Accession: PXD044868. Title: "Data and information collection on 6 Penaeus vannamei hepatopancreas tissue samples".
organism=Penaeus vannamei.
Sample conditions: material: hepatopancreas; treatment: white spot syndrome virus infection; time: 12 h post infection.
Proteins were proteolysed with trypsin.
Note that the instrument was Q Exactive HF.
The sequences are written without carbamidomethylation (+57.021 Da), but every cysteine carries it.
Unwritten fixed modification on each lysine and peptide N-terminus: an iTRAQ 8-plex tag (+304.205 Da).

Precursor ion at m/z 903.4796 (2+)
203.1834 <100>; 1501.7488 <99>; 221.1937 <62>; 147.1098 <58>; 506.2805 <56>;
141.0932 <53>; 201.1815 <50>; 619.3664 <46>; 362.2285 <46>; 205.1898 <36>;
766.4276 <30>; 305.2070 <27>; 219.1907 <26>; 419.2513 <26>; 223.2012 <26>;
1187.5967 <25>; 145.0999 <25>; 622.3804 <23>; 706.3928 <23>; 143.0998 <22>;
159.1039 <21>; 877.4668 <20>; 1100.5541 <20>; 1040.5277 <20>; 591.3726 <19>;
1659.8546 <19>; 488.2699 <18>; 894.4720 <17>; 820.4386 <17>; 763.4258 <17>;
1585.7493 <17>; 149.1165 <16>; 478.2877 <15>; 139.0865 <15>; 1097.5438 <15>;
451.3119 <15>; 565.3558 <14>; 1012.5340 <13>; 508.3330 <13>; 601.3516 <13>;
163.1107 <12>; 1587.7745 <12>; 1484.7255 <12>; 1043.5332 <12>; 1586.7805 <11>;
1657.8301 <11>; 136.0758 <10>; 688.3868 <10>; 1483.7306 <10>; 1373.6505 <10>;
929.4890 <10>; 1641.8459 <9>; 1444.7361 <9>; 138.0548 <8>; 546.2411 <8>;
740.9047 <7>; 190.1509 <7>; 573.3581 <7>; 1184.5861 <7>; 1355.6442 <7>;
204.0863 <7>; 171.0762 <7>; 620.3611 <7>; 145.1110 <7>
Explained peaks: y1+ = 451.3119, y2+ = 508.3330, y3+ = 565.3558, y4+ = 622.3804, y6+ = 766.4276, y7+ = 929.4890, y9+ = 1043.5332, y10+ = 1100.5541, y11+ = 1187.5967, y14+ = 1444.7361, b1+ = 362.2285, b2+ = 419.2513, b3+ = 506.2805, b4+ = 619.3664, b5+ = 706.3928, b6+ = 763.4258, b7+ = 820.4386, b8+ = 877.4668, b9+ = 1040.5277, b10+ = 1097.5438, b11+ = 1184.5861, b14+ = 1355.6442, b3-H2O+ = 488.2699, b4-H2O+ = 601.3516, b5-H2O+ = 688.3868, a3+ = 478.2877, a4+ = 591.3726, a9+ = 1012.5340, prec-H2O++ = 894.4720, Y immonium = 136.0758
Leading candidate: GGSISGGGYGSGGGK, probability 99%
Error: -4.6 ppm | Explained intensity: 42% | Bonds covered: 14 of 14 | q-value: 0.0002 | Source protein: Keratin, type II cytoskeletal 2 epidermal (KRT2, P35908) | Protein positions: 581-595 | Observed mass: 1804.945 Da